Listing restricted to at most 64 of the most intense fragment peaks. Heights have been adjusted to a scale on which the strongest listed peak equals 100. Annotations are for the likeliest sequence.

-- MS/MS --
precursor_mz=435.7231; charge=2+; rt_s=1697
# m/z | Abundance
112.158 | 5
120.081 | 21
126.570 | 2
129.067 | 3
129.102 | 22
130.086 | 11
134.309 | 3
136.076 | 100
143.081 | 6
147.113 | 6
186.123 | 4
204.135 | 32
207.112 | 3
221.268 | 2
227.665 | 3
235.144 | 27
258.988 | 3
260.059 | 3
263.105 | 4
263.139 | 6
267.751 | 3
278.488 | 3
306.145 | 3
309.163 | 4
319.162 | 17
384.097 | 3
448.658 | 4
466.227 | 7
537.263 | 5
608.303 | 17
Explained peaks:
y1: 147.113
y2: 204.135
y3: 319.162
y4: 466.227
y5: 537.263
y6: 608.303
b2: 263.139
y1-H2O: 129.102
y1-NH3: 130.086
y2-H2O: 186.123
a2: 235.144
int(AA): 143.081
int(YAA): 306.145
imm F: 120.081
imm Y: 136.076
Suggested sequence: VYAAFDGK
ID confidence: 0.99
Formula: C41H59N9O12; Calculated monoisotopic mass: 869.4283 Da; Mass error: +3.8 ppm; Matched intensity: 85%; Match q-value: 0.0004; Protein: P-type Zn(2+) transporter (cadA, S5ZWR5); Protein positions: 550-557; Stretches of unproven order: V1-Y2

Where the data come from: The peptides result from digestion with trypsin. These spectra were measured on Q Exactive.